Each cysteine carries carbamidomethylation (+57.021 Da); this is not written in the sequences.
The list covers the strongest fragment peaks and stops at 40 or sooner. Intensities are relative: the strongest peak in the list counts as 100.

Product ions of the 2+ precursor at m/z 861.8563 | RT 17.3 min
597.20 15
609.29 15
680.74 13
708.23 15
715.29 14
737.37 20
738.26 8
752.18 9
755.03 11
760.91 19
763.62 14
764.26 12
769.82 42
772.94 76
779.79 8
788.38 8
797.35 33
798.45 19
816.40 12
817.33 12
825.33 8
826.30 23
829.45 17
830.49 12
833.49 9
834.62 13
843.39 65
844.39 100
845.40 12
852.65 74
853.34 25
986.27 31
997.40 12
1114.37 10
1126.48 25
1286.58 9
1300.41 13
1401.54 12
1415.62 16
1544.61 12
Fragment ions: 597.20 is y4, 986.27 is y7 +PYE, 1114.37 is y8 +K, 1300.41 is y10 +AD, 1401.54 is y11 +T, 769.82 is y12^2 +H, 826.30 is y13^2 +L, 609.29 is b6, 737.37 is b7 +K, 997.40 is b9 +PY, 1126.48 is b10 +E, 1286.58 is b11 +C, 1415.62 is b12 +E, 1544.61 is b13 +E, 772.94 is b13^2, 708.23 is y5-18, 760.91 is y12-18^2, 816.40 is b8-18, 817.33 is b8-17 or y13-18^2, 852.65 is precursor-18^2, 738.26 is b7 isotope
What it could be: {"ALHTADKPYECEEC": "85%", "anything else": "15%"}
PTMs: only the fixed ones; Mass error: -2.6 ppm; Order not shown by the fragments: A5-D6, P8-Y9

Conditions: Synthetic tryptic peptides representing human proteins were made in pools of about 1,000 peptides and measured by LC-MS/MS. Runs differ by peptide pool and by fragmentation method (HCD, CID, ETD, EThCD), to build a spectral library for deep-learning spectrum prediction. Experimental condition: run type: standard; material: synthetic tryptic peptide pool. The measurements used Orbitrap Fusion ETD as the mass spectrometer and CID for fragmentation. Low-resolution MS/MS; allow 0.5 m/z on fragment masses. Material: synthetic peptides.